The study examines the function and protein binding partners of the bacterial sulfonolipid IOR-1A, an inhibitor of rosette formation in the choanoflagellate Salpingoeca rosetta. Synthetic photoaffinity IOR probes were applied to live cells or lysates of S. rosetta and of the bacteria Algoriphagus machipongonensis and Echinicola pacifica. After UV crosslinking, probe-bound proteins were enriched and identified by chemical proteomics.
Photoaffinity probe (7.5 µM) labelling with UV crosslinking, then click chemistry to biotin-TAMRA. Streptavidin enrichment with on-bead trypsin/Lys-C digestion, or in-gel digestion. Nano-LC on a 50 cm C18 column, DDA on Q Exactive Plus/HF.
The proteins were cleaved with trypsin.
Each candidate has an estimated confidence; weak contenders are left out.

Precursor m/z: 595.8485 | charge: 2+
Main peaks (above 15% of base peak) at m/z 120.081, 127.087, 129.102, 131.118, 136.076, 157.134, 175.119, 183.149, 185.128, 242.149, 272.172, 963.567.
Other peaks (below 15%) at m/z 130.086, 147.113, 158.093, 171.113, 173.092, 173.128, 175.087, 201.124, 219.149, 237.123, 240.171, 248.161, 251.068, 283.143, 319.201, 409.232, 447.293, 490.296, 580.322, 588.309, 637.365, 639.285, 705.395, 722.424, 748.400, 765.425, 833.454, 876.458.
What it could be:
1) AILQQFK[+43.0058]ATK 0.90
Precursor mass error: +0.5 ppm
Matched intensity: 44%
Backbone bonds with an ion: 7 of 9
From protein: cysteine--tRNA ligase (PTSG_11977, F2U4J9)
Organism: Salpingoeca rosetta
Observed mass: 1189.682 Da
Order not shown by the fragments: A1-I2, L3-Q4
What each peak is: y1 = 147.113; y2 = 248.161; y3 = 319.201; y4 = 490.296; y5 = 637.365; y6 = 765.425; b2 = 185.128; y1-18 = 129.102; y1-17 = 130.086; y6-17 = 748.400; y7-17 = 876.458; a2 = 157.134; immonium F = 120.081